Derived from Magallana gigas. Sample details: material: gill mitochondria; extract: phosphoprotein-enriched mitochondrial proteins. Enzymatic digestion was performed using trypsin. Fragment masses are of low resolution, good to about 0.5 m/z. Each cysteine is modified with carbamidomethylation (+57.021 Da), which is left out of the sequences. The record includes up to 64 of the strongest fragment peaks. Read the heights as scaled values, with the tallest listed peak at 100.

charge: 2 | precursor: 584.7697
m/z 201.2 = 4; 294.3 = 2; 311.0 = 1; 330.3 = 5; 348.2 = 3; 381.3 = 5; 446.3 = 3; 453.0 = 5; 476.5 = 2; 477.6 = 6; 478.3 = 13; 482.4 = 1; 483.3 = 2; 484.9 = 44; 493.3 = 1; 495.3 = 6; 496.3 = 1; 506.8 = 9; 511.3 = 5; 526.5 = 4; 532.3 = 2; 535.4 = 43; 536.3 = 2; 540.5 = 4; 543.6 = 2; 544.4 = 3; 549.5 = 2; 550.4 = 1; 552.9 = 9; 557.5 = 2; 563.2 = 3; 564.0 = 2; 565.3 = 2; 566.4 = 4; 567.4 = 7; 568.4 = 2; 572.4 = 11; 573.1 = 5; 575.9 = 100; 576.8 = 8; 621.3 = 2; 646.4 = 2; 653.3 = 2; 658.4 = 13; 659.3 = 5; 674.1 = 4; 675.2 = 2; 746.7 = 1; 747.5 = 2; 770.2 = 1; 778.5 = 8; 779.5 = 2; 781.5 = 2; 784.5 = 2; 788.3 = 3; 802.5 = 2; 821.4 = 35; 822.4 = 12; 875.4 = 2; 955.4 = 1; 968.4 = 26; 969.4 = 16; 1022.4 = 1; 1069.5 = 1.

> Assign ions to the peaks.
201.2 b2 | 348.2 b3 | 381.3 y3 | 478.3 y4-NH3 | 484.9 y7++ | 495.3 y4 | 496.3 y4 M+1 | 511.3 b4 | 535.4 y8++ | 575.9 p-H2O++ | 658.4 y5 | 659.3 y5 M+1 | 788.3 b6 | 821.4 y6 | 822.4 y6 M+1 | 875.4 b7 | 968.4 y7 | 969.4 y7 M+1

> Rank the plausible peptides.
#1 VTM(+15.99)YYNSFK (prob. 0.99)